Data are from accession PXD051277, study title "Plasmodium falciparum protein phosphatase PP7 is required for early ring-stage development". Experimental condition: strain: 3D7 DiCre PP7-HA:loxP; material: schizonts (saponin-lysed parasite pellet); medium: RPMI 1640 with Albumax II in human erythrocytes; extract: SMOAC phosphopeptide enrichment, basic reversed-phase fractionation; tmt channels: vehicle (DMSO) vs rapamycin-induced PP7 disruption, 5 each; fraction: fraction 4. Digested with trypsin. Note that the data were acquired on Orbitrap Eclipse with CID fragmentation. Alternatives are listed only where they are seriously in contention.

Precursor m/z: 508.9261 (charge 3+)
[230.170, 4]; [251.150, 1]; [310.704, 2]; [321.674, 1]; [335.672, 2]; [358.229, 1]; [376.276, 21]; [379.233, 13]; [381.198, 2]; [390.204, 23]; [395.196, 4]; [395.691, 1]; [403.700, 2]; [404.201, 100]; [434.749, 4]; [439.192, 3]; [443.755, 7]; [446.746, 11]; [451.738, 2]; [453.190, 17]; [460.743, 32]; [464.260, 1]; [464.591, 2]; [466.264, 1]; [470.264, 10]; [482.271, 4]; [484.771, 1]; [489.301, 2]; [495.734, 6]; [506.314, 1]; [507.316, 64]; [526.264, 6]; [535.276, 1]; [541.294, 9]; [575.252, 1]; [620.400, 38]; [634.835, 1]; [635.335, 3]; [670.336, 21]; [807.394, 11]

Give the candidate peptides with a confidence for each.
(tmt)-QNS(ph)EHIMK(tmt), 0.99

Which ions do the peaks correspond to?
376.28 y1 | 507.32 y2 | 620.40 y3 | 310.70 y3^2 | 379.23 y4^2 | 443.76 y5^2 | 358.23 b1 | 453.19 b5^2 | 575.25 b7^2 | 434.75 y5-18^2 | 541.29 b3-98 | 670.34 b4-98 | 807.39 b5-98 | 404.20 b5-98^2 | 460.74 b6-98^2 | 526.26 b7-98^2 | 251.15 internal HI | 230.17 whole tag

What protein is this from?
Replication protein A1, large subunit (PF3D7_0409600, Q9U0J0), residues 288 to 295.

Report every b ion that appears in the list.
b1, b5 and b7.

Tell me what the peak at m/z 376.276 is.
m/z 376.276 is labelled y1, which refers to the last residue (K), charge 1+.